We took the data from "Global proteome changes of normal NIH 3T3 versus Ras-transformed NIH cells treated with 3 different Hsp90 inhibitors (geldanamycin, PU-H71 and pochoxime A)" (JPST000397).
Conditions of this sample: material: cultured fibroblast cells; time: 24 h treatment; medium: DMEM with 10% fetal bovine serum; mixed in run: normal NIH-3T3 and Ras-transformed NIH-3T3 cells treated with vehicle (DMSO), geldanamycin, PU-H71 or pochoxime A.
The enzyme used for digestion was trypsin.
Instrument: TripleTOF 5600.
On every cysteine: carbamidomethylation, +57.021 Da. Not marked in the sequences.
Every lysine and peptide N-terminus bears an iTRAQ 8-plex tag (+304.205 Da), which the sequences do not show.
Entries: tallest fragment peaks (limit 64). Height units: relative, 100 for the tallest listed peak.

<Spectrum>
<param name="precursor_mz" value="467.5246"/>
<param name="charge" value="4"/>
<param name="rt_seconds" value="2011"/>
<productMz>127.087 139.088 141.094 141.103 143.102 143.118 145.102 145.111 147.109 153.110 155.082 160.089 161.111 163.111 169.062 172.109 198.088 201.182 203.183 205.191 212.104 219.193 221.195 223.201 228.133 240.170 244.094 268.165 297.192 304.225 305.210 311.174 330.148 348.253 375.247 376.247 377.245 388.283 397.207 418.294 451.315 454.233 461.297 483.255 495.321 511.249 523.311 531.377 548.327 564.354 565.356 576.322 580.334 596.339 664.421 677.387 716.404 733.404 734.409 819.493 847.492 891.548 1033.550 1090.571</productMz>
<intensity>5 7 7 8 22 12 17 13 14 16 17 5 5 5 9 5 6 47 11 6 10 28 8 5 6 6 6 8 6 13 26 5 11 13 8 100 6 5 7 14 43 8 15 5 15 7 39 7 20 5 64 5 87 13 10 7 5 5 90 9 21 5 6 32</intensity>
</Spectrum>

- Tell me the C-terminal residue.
  That is lysine (K).

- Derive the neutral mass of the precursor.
  1866.069 Da [(m/z − 1.00728) × 4].

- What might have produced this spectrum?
  1) AFGPGLEGGLVNK (very strong, 99%)

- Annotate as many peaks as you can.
  internal GGL at 228.133; internal PGL at 268.165; tag ion at 305.210; a1 at 348.253; b1 at 376.247; internal PGLE at 397.207; y1 at 451.315; a2 at 495.321; internal PGLEGG at 511.249; b2 at 523.311; y2-NH3 at 548.327; y2 at 565.356; b3 at 580.334; y3 at 664.421; b4 at 677.387; b5-H2O at 716.404; b5 at 734.409; a6 at 819.493; b6 at 847.492; y6 at 891.548; b8 at 1033.550; b9 at 1090.571

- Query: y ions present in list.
  y1, y2, y3 and y6.

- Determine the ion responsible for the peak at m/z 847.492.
  m/z 847.492, ion b6, the first 6 residues (AFGPGL), charge 1+.

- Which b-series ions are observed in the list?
  b1, b2, b3, b4, b5, b6, b8 and b9.

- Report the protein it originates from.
  Filamin-C (Flnc, Q8VHX6), residues 1356 to 1368.